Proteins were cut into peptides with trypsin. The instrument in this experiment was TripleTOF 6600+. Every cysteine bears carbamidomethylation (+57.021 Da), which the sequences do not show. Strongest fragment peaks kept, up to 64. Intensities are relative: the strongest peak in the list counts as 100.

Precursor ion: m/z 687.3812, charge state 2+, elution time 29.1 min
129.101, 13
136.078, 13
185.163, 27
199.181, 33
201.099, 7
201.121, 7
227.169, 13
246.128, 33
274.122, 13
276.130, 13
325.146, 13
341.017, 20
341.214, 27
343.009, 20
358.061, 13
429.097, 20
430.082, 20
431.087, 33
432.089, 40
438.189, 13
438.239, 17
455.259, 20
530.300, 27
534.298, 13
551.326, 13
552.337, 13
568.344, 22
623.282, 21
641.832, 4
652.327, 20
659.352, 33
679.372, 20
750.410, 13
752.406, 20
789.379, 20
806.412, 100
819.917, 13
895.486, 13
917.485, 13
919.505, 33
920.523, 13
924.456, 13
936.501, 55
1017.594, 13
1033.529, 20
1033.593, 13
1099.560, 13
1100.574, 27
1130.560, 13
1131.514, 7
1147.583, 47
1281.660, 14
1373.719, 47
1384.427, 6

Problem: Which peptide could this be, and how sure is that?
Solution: ILNNLFEQLNR 0.99

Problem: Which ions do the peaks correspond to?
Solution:
* 199.18 = a2
* 341.21 = b3
* 438.24 = b4-NH3
* 455.26 = b4
* 530.30 = y4
* 551.33 = b5-NH3
* 568.34 = b5
* 659.35 = y5
* 789.38 = y6-NH3
* 806.41 = y6
* 919.51 = y7
* 1033.53 = y8
* 1130.56 = y9-NH3
* 1147.58 = y9

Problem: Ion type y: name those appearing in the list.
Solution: y4, y5, y6, y7, y8 and y9.

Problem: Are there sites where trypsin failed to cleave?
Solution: No.

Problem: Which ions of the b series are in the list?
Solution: b3, b4 and b5.

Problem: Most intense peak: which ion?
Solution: What appears at m/z 806.412 is y6, namely the last 6 residues (FEQLNR), charge 1+.